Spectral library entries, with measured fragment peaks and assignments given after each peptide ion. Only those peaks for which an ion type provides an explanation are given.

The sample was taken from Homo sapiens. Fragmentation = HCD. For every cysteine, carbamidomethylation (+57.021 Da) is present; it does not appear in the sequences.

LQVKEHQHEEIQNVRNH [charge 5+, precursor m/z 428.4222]
1. picco 110.071 int. 97 [H immonium]
2. picco 156.076 int. 78 [y1]
3. picco 242.149 int. 41 [b2]
4. picco 375.684 int. 25 [y6-NH3++]
5. picco 384.199 int. 30 [y6++]
6. picco 425.876 int. 32 [y10+++]
7. picco 426.216 int. 41 [y3]
8. picco 440.741 int. 33 [y7++]
9. picco 505.259 int. 27 [y8++]
10. picco 514.248 int. 38 [y12+++]
11. picco 557.260 int. 58 [y13+++]
12. picco 569.779 int. 39 [y9++]
13. picco 599.960 int. 100 [y14+++]
14. picco 629.807 int. 48 [b10++]
15. picco 638.310 int. 51 [y10++]
16. picco 639.329 int. 68 [y5]
17. picco 767.387 int. 36 [y6]
Match confidence: 0.99

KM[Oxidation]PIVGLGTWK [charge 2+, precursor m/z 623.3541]
1. picco 86.097 int. 22 [L/I immonium]
2. picco 101.108 int. 5 [a1]
3. picco 129.102 int. 61 [y1-H2O]
4. picco 130.086 int. 6 [y1-NH3]
5. picco 147.113 int. 13 [y1]
6. picco 159.092 int. 12 [W immonium]
7. picco 183.150 int. 7 [int PI-CO]
8. picco 211.145 int. 6 [int PI]
9. picco 212.139 int. 49 [b2-CH4SO]
10. picco 259.114 int. 5 [b2-NH3]
11. picco 276.137 int. 29 [b2]
12. picco 333.191 int. 9 [y2]
13. picco 485.792 int. 7 [y9++]
14. picco 491.262 int. 11 [y4]
15. picco 527.306 int. 13 [y10-CH4SO++]
16. picco 559.312 int. 6 [y10++]
17. picco 591.354 int. 11 [parent-CH4SO++]
18. picco 661.367 int. 23 [y6]
19. picco 760.436 int. 21 [y7]
20. picco 873.517 int. 6 [y8]
21. picco 952.559 int. 8 [y9-H2O]
22. picco 970.572 int. 100 [y9]
23. picco 1053.604 int. 6 [y10-CH4SO]
24. picco 1117.617 int. 5 [y10]
Match confidence: 0.99

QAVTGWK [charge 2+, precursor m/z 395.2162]
1. picco 129.103 int. 35 [y1-H2O]
2. picco 130.087 int. 40 [y1-NH3]
3. picco 147.113 int. 48 [y1]
4. picco 159.092 int. 53 [W immonium]
5. picco 172.108 int. 9 [a2]
6. picco 173.129 int. 6 [int VT-CO]
7. picco 182.093 int. 40 [b2-H2O]
8. picco 183.077 int. 11 [b2-NH3]
9. picco 201.124 int. 12 [int VT]
10. picco 216.113 int. 7 [int GW-CO]
11. picco 244.108 int. 8 [int GW]
12. picco 281.162 int. 17 [b3-H2O]
13. picco 282.146 int. 6 [b3-NH3]
14. picco 333.192 int. 23 [y2]
15. picco 345.157 int. 10 [int TGW]
16. picco 383.194 int. 9 [b4-NH3]
17. picco 386.212 int. 55 [parent-H2O++]
18. picco 390.214 int. 57 [y3]
19. picco 439.230 int. 34 [b5-H2O]
20. picco 473.250 int. 5 [y4-H2O]
21. picco 491.262 int. 100 [y4]
22. picco 590.330 int. 31 [y5]
23. picco 625.312 int. 6 [b6-H2O]
24. picco 661.366 int. 9 [y6]
Match confidence: 0.99